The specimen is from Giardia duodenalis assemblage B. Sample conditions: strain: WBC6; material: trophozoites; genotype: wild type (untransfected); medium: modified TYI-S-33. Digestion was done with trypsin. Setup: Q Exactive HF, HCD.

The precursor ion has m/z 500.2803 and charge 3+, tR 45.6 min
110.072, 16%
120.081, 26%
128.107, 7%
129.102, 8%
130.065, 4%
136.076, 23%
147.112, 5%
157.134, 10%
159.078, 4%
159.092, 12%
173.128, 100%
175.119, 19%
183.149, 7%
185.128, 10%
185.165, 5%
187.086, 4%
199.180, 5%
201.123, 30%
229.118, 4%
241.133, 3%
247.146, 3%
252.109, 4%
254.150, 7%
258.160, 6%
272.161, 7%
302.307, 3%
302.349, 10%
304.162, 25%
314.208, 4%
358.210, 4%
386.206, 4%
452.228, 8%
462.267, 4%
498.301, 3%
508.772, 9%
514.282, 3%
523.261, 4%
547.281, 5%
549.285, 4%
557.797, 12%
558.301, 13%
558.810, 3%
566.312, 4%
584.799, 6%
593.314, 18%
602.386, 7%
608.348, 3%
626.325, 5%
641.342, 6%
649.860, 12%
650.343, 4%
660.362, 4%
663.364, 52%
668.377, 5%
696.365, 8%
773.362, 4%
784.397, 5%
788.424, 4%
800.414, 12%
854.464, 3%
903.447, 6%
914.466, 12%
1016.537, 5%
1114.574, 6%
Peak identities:
110.072 immonium H
120.081 immonium F
157.134 LA-CO internal
159.078 AS internal
173.128 a2
175.119 y1
185.128 LA internal
201.123 b2
252.109 NH internal
254.150 LAS-H2O internal
272.161 LAS internal
314.208 b3
358.210 PFL internal
386.206 ASLN internal
452.228 SLNH internal
514.282 y8²⁺
549.285 y4-NH3
557.797 y9²⁺
558.301 y9²⁺ M+1
566.312 y4
584.799 y10-NH3²⁺
593.314 y10²⁺
641.342 y11-NH3²⁺
649.860 y11²⁺
663.364 y5
800.414 y6
914.466 y7
1114.574 y9
Top hit: SILASLNHPFLMR
ID confidence: firm, 99%
Lower-ranked matches: none
Chemical formula: C68H111N19O17S
Share of listed intensity explained: 65%